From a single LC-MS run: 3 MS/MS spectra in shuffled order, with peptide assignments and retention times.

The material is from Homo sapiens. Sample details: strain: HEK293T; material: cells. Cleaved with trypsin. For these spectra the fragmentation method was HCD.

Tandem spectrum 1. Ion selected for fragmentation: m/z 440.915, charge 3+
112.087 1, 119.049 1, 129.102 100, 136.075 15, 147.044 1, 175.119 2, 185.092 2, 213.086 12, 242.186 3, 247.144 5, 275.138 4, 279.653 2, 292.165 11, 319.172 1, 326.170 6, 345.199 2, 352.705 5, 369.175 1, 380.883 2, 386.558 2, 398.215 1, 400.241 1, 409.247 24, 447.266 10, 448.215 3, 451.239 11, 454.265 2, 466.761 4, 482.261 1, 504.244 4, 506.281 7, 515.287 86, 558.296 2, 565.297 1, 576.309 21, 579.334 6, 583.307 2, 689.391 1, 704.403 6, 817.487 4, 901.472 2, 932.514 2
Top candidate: YKPDLKEGSRK [very strong]
Fragment annotation: 447.27 is y4 | 576.31 is y5 | 704.40 is y6 | 352.71 is y6 2+ | 817.49 is y7 | 409.25 is y7 2+ | 932.51 is y8 | 466.76 is y8 2+ | 515.29 is y9 2+ | 579.33 is y10 2+ | 386.56 is y10 3+ | 292.17 is b2 | 504.24 is b4 | 129.10 is y1-H2O | 558.30 is y5-H2O | 279.65 is y5-H2O 2+ | 400.24 is y7-H2O 2+ | 506.28 is y9-H2O 2+ | 275.14 is b2-NH3 | 185.09 is int(PD-CO) | 213.09 is int(PD) | 242.19 is int(LK) | 326.17 is int(PDL) | 454.27 is int(KPDL) | 583.31 is int(PDLKE) | 112.09 is imm(R-NH3) | 136.08 is imm(Y)
Recorded at 13.6 min

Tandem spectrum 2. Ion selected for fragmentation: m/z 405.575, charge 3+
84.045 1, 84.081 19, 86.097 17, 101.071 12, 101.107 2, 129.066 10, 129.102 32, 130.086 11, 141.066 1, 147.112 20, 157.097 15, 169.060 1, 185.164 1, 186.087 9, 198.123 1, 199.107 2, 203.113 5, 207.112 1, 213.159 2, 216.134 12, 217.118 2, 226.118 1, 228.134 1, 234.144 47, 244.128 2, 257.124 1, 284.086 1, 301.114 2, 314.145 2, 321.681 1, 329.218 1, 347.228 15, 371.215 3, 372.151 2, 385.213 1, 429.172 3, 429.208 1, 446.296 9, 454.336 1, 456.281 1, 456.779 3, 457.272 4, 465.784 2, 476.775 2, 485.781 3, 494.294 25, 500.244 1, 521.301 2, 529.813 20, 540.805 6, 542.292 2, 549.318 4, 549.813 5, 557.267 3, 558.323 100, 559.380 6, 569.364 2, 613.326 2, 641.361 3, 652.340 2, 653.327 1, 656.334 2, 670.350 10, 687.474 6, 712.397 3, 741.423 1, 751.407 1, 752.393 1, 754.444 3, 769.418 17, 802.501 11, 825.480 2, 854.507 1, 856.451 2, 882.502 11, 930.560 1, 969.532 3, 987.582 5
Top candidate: VGAGQDKIVISK [very strong]
Fragment annotation: 147.11 is y1 | 234.14 is y2 | 347.23 is y3 | 446.30 is y4 | 559.38 is y5 | 687.47 is y6 | 802.50 is y7 | 930.56 is y8 | 465.78 is y8 2+ | 987.58 is y9 | 494.29 is y9 2+ | 529.81 is y10 2+ | 558.32 is y11 2+ | 157.10 is b2 | 228.13 is b3 | 656.33 is b7 | 769.42 is b8 | 385.21 is b8 2+ | 130.09 is y1-NH3 | 216.13 is y2-H2O | 217.12 is y2-NH3 | 329.22 is y3-H2O | 456.78 is y8-H2O 2+ | 457.27 is y8-NH3 2+ | 485.78 is y9-NH3 2+ | 521.30 is y10-NH3 2+ | 549.32 is y11-H2O 2+ | 549.81 is y11-NH3 2+ | 751.41 is b8-H2O | 752.39 is b8-NH3 | 129.10 is a2 | 741.42 is a8 | 129.07 is int(GA) | 185.16 is int(IV-CO) | 186.09 is int(GQ) | 213.16 is int(IV) | 244.13 is int(DK) | 257.12 is int(AGQ) | 301.11 is int(GQD) | 314.15 is int(GAGQ) | 372.15 is int(AGQD) | 429.21 is int(GQDK) | 454.34 is int(KIVI) | 456.28 is int(DKIV) | 84.05 is imm(Q-NH3) | 84.08 is imm(K-NH3) | 86.10 is imm(L/I) | 101.07 is imm(Q) | 101.11 is imm(K)
Recorded at 19.5 min

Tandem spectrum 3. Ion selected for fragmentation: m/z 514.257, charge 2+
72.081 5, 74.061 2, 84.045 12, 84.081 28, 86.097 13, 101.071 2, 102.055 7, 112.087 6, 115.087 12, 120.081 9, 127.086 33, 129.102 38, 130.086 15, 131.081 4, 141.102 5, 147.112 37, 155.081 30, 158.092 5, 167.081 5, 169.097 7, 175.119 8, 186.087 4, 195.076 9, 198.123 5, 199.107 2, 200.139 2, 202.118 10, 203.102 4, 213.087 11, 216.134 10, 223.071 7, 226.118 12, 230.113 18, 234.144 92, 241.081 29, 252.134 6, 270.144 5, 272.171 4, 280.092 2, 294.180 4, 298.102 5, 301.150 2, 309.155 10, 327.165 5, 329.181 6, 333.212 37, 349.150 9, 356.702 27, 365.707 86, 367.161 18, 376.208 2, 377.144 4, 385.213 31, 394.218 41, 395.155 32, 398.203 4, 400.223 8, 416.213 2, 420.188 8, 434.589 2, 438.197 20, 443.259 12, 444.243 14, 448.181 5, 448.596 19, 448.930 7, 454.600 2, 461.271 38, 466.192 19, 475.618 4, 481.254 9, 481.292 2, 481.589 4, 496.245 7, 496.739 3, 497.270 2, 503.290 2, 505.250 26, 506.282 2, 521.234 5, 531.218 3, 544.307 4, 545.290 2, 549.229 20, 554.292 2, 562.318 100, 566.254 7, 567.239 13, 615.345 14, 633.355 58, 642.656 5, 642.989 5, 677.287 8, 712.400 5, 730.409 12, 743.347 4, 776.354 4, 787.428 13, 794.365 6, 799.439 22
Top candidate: [Gln->pyro-Glu]-QEGPATQVSK [very strong]
Fragment annotation: 147.11 is y1 | 234.14 is y2 | 333.21 is y3 | 461.27 is y4 | 562.32 is y5 | 633.36 is y6 | 730.41 is y7 | 365.71 is y7 2+ | 787.43 is y8 | 394.22 is y8 2+ | 241.08 is b2 | 298.10 is b3 | 395.16 is b4 | 466.19 is b5 | 567.24 is b6 | 794.37 is b8 | 129.10 is y1-H2O | 130.09 is y1-NH3 | 216.13 is y2-H2O | 443.26 is y4-H2O | 444.24 is y4-NH3 | 544.31 is y5-H2O | 545.29 is y5-NH3 | 615.35 is y6-H2O | 712.40 is y7-H2O | 356.70 is y7-H2O 2+ | 385.21 is y8-H2O 2+ | 223.07 is b2-H2O | 280.09 is b3-H2O | 377.14 is b4-H2O | 448.18 is b5-H2O | 549.23 is b6-H2O | 677.29 is b7-H2O | 776.35 is b8-H2O | 84.05 is a1 | 213.09 is a2 | 367.16 is a4 | 438.20 is a5 | 505.25 is parent-H2O 2+ | 127.09 is int(GP-CO) | 141.10 is int(PA-CO) | 155.08 is int(GP) | 169.10 is int(PA) | 202.12 is int(TQ-CO) | 226.12 is int(GPA) | 230.11 is int(TQ) | 252.13 is int(PAT-H2O) | 270.14 is int(PAT) | 301.15 is int(ATQ) | 327.17 is int(GPAT) | 329.18 is int(TQV) | 398.20 is int(PATQ) | 416.21 is int(TQVS) | 497.27 is int(PATQV) | 72.08 is imm(V) | 74.06 is imm(T) | 84.08 is imm(K-NH3) | 101.07 is imm(Q) | 102.06 is imm(E)
Recorded at 18.2 min